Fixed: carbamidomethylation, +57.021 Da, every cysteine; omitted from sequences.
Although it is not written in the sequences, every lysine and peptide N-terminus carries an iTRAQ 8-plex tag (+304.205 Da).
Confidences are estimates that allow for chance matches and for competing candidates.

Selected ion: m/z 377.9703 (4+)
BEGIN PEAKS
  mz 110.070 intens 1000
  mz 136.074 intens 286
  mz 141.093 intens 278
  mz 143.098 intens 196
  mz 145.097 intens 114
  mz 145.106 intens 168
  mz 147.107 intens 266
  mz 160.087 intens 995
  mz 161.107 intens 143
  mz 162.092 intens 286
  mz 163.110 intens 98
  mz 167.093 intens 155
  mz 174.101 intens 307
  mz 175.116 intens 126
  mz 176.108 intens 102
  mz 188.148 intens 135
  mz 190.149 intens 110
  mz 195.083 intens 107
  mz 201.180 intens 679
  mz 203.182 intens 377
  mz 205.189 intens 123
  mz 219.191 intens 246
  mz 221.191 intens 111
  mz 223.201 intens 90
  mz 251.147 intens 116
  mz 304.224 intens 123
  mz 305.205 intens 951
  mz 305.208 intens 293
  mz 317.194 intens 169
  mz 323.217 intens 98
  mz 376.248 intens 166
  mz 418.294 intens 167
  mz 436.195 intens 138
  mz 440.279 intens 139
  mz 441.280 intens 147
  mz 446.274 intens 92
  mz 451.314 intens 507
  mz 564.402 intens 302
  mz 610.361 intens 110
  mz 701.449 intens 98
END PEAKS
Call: IADM[Oxidation]GHLK
Conf.: good, 95%
PTMs: oxidation on M4; Calculated mass: 1507.8642 Da; Mass error: -8.0 ppm; Intensity explained: 21%; Bonds covered: 4 of 7; Observed mass: 1507.852 Da; Stretches of unproven order: A2-G5
Assigned peaks:
BEGIN PEAKS
  mz 110.070 intens 1000 immonium H
  mz 136.074 intens 286 none
  mz 141.093 intens 278 none
  mz 143.098 intens 196 none
  mz 145.097 intens 114 none
  mz 145.106 intens 168 none
  mz 147.107 intens 266 none
  mz 160.087 intens 995 none
  mz 161.107 intens 143 none
  mz 162.092 intens 286 none
  mz 163.110 intens 98 none
  mz 167.093 intens 155 none
  mz 174.101 intens 307 none
  mz 175.116 intens 126 none
  mz 176.108 intens 102 none
  mz 188.148 intens 135 none
  mz 190.149 intens 110 none
  mz 195.083 intens 107 none
  mz 201.180 intens 679 none
  mz 203.182 intens 377 none
  mz 205.189 intens 123 none
  mz 219.191 intens 246 none
  mz 221.191 intens 111 none
  mz 223.201 intens 90 none
  mz 251.147 intens 116 none
  mz 304.224 intens 123 none
  mz 305.205 intens 951 none
  mz 305.208 intens 293 none
  mz 317.194 intens 169 none
  mz 323.217 intens 98 none
  mz 376.248 intens 166 none
  mz 418.294 intens 167 b1
  mz 436.195 intens 138 none
  mz 440.279 intens 139 none
  mz 441.280 intens 147 none
  mz 446.274 intens 92 none
  mz 451.314 intens 507 y1
  mz 564.402 intens 302 y2
  mz 610.361 intens 110 none
  mz 701.449 intens 98 y3
END PEAKS

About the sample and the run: The sample under study is from Mus musculus. Sample conditions: material: cultured fibroblast cells; time: 24 h treatment; medium: DMEM with 10% fetal bovine serum; mixed in run: normal NIH-3T3 and Ras-transformed NIH-3T3 cells treated with vehicle (DMSO), geldanamycin, PU-H71 or pochoxime A. Digestion: trypsin. Tandem mass spectra were obtained on TripleTOF 5600.